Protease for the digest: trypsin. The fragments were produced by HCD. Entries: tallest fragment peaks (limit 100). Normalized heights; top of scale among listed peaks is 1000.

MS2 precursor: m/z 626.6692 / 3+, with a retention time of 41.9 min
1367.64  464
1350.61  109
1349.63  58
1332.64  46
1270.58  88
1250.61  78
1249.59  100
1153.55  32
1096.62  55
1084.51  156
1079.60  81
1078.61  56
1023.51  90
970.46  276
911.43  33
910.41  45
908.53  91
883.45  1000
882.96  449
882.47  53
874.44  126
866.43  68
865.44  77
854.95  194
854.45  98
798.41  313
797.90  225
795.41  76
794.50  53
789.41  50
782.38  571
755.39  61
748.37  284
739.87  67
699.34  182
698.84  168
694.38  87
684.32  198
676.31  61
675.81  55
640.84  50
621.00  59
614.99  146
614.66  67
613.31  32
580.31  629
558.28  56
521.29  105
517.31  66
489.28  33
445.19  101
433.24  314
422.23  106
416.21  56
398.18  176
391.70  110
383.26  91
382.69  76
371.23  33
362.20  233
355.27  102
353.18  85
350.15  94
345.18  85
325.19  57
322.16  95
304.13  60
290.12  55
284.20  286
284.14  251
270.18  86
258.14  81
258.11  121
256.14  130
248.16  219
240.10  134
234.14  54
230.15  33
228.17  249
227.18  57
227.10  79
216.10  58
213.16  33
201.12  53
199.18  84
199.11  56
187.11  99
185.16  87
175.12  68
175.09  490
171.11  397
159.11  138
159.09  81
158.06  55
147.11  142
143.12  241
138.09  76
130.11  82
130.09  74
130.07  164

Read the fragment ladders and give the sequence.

The uncharged mass of the precursor at m/z 626.6692 (3+) is 1876.986 Da.

The y series goes from the C-terminus, and its starting value is water plus a proton (19.018):
y1 147.11: +128.09 = K
y2 248.16: +101.05 = T
y3 362.20: +114.04 = N
y4 433.24: +71.04 = A
y6 782.38: +349.14 = a gap that may be W + Y (this step gives no order)
y8 970.46: +188.08 = a gap that may be G + M, or S + T (this step gives no order)
y9 1084.51: +114.05 = N
y10 1270.58: +186.07 = W
y11 1367.64: +97.06 = P
Delta mass, final y ion to intact peptide (MH+): 510.35 = a gap (residues unknown)

The b series goes from the N-terminus, and its starting value is a proton (1.007):
b2 171.11: +170.10 = a gap that may be A + V, or G + L/I (this step gives no order)
b3 284.20: +113.09 = L/I
b4 383.26: +99.06 = V
b? 794.50: +411.24 = a gap (residues unknown)
b? 908.53: +114.03 = N
b? 1096.62: +188.09 = a gap that may be S + T (this step gives no order)

Joining the ladders at b 383.26 and y 1367.64: 128.10 = K

Putting the steps together: (170.10 Da)LVKPWN(188.09 Da)(349.14 Da)ANTK. This is not a full sequence. Read L as L or I.

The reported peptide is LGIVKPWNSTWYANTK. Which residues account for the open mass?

- LG: calculated 170.106, observed 170.10
- ST: calculated 188.080, observed 188.09
- WY: calculated 349.143, observed 349.14
The whole peptide comes to 1876.984 Da, against 1876.986 measured.

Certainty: confident
Fragment matches:
782.38 → y6
1367.64 → y11
882.96 → y15++
171.11 → b2
433.24 → y4
798.41 → y13++ isotope
284.20 → b3
748.37 → y12++
970.46 → y8
284.14 → int PW
228.17 → int VK
143.12 → a2
362.20 → y3
797.90 → y13++
248.16 → y2
684.32 → y11++
854.95 → y14++ isotope
398.18 → int PWN
1084.51 → y9
147.11 → y1
256.14 → int PW-CO
874.44 → y15-NH3++
391.70 → y6++
1350.61 → y11-NH3
355.27 → a4
854.45 → y14++
322.16 → int WY-CO
350.15 → int WY
908.53 → b8
383.26 → b4
1270.58 → y10
185.16 → int IV-CO
270.18 → int GIV
345.18 → y3-NH3
159.09 → imm. W
382.69 → y6-H2O++
130.09 → y1-NH3
676.31 → y11-NH3++ isotope
621.00 → prec-NH3+++
216.10 → int NT
1349.63 → y11-H2O
1078.61 → b10-H2O
416.21 → y4-NH3
675.81 → y11-NH3++
1096.62 → b10
794.50 → b7
489.28 → b9-H2O++
213.16 → int IV
230.15 → y2-H2O